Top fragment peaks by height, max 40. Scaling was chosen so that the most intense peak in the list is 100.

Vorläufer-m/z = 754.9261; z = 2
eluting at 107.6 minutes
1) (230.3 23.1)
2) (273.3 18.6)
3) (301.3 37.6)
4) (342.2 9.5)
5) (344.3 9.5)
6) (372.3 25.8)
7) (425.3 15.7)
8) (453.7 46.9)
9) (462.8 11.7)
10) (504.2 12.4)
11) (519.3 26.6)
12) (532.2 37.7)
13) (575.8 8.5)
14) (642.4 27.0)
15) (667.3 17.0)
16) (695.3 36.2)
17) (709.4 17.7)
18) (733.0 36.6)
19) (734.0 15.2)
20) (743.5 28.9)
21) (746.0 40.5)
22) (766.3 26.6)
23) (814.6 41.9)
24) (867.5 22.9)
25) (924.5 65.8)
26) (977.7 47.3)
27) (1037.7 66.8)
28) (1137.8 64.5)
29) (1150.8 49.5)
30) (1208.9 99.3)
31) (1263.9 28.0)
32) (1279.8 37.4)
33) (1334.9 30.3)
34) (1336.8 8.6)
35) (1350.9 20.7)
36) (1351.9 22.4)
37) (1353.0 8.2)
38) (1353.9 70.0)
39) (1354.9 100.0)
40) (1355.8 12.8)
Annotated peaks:
m/z 642.4: y(6)
m/z 743.5: y(7)
m/z 814.6: y(8)
m/z 977.7: y(9)
m/z 1137.8: y(10)
m/z 1208.9: y(11)
m/z 301.3: b(1)
m/z 372.3: b(2)
m/z 532.2: b(3)
m/z 695.3: b(4)
m/z 766.3: b(5)
m/z 867.5: b(6)
m/z 924.5: b(7)
m/z 1037.7: b(8)
m/z 1150.8: b(9)
m/z 1263.9: b(10)
m/z 1334.9: b(11)
m/z 342.2: y(3)-NH3
m/z 273.3: a(1)
m/z 344.3: a(2)
m/z 504.2: a(3)
m/z 667.3: a(4)
m/z 746.0: p-H2O^2+
Proposed peptide: (tmt)-AAC(cam)YATGLLLAR - very strong, 99%
Chemical formula: C64[13C]4H114N17[15N]O18S; Calculated monoisotopic mass: 1507.8384 Da; Precursor mass error: -0.5 ppm; Matched intensity: 64%; Source protein: 60S ribosomal protein L5 (PAPYR_5505, A0ABQ8UHN3); Taxon: Paratrimastix pyriformis; Specificity: one end was not made by the enzyme; Order not fixed by the main ion series: none

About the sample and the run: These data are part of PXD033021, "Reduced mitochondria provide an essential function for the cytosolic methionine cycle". Organism of origin: Paratrimastix pyriformis. Conditions of this sample: material: cells; tmt channels: differential centrifugation subcellular fractions (LOPIT). Proteins were proteolysed with trypsin. Instrument used: Orbitrap Fusion. Fragmentation used: CID. Fragment tolerance: 0.5 m/z.